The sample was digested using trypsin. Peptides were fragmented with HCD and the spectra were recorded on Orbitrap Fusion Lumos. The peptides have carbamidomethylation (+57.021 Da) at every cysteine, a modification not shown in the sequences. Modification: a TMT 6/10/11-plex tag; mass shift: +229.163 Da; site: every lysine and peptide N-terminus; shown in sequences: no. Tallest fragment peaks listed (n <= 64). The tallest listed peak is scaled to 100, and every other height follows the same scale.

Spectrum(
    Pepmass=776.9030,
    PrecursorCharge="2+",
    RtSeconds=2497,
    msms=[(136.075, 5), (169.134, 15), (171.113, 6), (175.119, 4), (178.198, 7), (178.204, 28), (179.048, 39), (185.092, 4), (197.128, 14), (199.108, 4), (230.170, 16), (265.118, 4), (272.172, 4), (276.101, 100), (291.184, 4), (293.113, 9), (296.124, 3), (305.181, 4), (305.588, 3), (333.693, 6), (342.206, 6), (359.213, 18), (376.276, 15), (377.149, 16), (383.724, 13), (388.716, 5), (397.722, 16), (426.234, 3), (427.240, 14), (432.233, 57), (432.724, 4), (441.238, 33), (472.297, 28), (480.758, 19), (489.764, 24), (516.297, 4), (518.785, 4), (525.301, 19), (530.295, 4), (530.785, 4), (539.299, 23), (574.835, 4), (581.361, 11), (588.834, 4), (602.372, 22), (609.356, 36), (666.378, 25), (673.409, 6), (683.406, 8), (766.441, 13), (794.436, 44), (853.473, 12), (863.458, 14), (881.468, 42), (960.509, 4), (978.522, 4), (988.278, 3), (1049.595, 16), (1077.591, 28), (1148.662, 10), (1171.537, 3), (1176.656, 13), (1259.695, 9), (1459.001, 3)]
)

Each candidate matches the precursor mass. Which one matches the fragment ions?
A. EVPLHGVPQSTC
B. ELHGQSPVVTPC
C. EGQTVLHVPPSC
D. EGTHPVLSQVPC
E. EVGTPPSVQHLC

Choice B, ELHGQSPVVTPC. Matches (b and y ions) = 2 for A, 16 for B, 2 for C, 3 for D and 2 for E.

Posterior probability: 0.99
Peak assignments: [(179.048, "y_1"), (276.101, "y_2"), (377.149, "y_3"), (359.213, "b_1"), (472.297, "b_2"), (609.356, "b_3"), (666.378, "b_4"), (794.436, "b_5"), (881.468, "b_6"), (441.238, "b_6(2+)"), (978.522, "b_7"), (489.764, "b_7(2+)"), (1077.591, "b_8"), (539.299, "b_8(2+)"), (1176.656, "b_9"), (588.834, "b_9(2+)"), (863.458, "b_6-H2O"), (432.233, "b_6-H2O(2+)"), (432.724, "b_6-NH3(2+)"), (960.509, "b_7-H2O"), (480.758, "b_7-H2O(2+)"), (530.295, "b_8-H2O(2+)"), (530.785, "b_8-NH3(2+)"), (1259.695, "b_10-H2O"), (581.361, "a_3"), (766.441, "a_5"), (853.473, "a_6"), (1049.595, "a_8"), (1148.662, "a_9"), (169.134, "PV-CO internal"), (171.113, "TP-CO internal"), (185.092, "SP internal"), (197.128, "PV internal"), (199.108, "TP internal"), (230.170, "tag ion")]